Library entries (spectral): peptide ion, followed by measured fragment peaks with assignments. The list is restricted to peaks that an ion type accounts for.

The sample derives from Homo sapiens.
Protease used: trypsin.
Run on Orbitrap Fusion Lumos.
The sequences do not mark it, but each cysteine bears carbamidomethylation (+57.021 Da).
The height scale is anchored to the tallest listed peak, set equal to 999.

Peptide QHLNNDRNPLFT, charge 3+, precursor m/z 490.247
	(101.071 21) <a1>
	(102.055 100) <y1-H2O>
	(110.072 165) <imm. H>
	(120.066 424) <y1>
	(120.081 861) <imm. F>
	(183.149 55) <int PL-CO>
	(211.145 29) <int PL>
	(248.115 110) <b2-H2O>
	(249.098 228) <b2-NH3>
	(249.125 210) <y2-H2O>
	(251.152 20) <int HL>
	(266.125 60) <b2>
	(267.135 262) <y2>
	(362.181 62) <b3-NH3>
	(379.210 47) <b3>
	(430.712 34) <b7-H2O^2>
	(431.205 61) <b7-NH3^2>
	(476.232 23) <b4-NH3>
	(487.732 476) <b8-H2O^2>
	(488.227 999) <b8-NH3^2>
	(496.738 611) <b8^2>
	(536.257 276) <b9-H2O^2>
	(536.755 374) <b9-NH3^2>
	(545.265 222) <b9^2>
	(592.801 235) <b10-H2O^2>
	(601.806 108) <b10^2>
	(666.826 43) <b11-NH3^2>
	(675.339 25) <b11^2>
	(975.440 261) <b8-NH3>
	(992.472 62) <b8>
P(correct): 99%